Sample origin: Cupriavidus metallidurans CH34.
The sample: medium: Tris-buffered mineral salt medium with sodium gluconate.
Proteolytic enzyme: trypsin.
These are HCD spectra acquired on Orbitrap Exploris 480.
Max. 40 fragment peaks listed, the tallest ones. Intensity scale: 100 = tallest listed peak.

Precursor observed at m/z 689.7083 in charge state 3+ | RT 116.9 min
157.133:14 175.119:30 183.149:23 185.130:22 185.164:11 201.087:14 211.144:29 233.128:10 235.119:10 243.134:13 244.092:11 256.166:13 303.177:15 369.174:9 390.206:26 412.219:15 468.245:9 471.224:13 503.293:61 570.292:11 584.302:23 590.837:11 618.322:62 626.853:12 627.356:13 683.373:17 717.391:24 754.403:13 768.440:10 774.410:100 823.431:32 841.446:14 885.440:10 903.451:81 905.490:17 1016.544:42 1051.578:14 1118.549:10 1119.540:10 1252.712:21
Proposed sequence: LAAEQAVASPLLEGVDLSGAR
Confidence: 99%
PTMs: none; Calculated monoisotopic mass: 2066.1008 Da; Mass error: +1.1 ppm; Bonds covered: 15 of 20; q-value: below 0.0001; Species: Cupriavidus metallidurans; Order taken from the database: L1-A2, E4-A6, P10-L11, G19-A20
Peak labels:
| m/z | ion |
|---|---|
| 157.133 | a2 |
| 175.119 | y1 |
| 183.149 | internal PL-CO |
| 185.130 | b2 |
| 201.087 | internal AE |
| 211.144 | internal PL |
| 243.134 | internal LE |
| 256.166 | b3 |
| 303.177 | y3 |
| 390.206 | y4 |
| 503.293 | y5 |
| 584.302 | b6 |
| 618.322 | y6 |
| 683.373 | b7 |
| 717.391 | y7 |
| 754.403 | b8 |
| 774.410 | y8 |
| 823.431 | b9-H2O |
| 841.446 | b9 |
| 885.440 | y9-H2O |
| 903.451 | y9 |
| 1016.544 | y10 |
| 1051.578 | b11 |